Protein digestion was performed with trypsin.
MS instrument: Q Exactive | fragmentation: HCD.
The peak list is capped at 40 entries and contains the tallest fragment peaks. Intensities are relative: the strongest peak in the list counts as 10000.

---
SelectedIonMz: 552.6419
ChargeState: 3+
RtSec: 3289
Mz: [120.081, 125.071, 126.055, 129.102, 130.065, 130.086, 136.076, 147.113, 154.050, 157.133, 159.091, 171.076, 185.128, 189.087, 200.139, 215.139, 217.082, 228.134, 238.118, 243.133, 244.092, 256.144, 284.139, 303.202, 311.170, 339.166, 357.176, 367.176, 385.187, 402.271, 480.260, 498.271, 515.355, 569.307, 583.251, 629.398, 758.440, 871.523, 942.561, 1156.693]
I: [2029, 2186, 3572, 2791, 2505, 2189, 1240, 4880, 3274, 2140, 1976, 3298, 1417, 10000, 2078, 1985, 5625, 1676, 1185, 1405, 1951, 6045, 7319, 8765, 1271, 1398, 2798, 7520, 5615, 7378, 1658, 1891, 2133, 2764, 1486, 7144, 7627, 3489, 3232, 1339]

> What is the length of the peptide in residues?
Residues: 15.

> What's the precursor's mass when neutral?
That works out to 1654.904 Da: (m/z − 1.00728) × 3.

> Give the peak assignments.
129.102 → y1-H2O
130.086 → y1-NH3
147.113 → y1
157.133 → internal-LA-CO
159.091 → Imm-W
185.128 → internal-LA
189.087 → a2
200.139 → internal-NI-CO
215.139 → internal-TL
217.082 → b2
228.134 → internal-NI
243.133 → internal-LE
244.092 → internal-EN
256.144 → internal-PW-CO
284.139 → internal-PW
303.202 → y3
339.166 → internal-LEN-H2O
357.176 → internal-LEN
367.176 → internal-PWT-H2O
385.187 → internal-PWT
402.271 → y4
498.271 → internal-PWTL
515.355 → y5
569.307 → internal-PWTLA
583.251 → b5-H2O
629.398 → y6
758.440 → y7
871.523 → y8
942.561 → y9
1156.693 → y11

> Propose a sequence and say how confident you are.
1) SEPWTLALENIVGVK (confidence 0.99)

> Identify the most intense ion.
That's a2 at m/z 189.087, in other words the first 2 residues (SE), charge 1+, minus CO.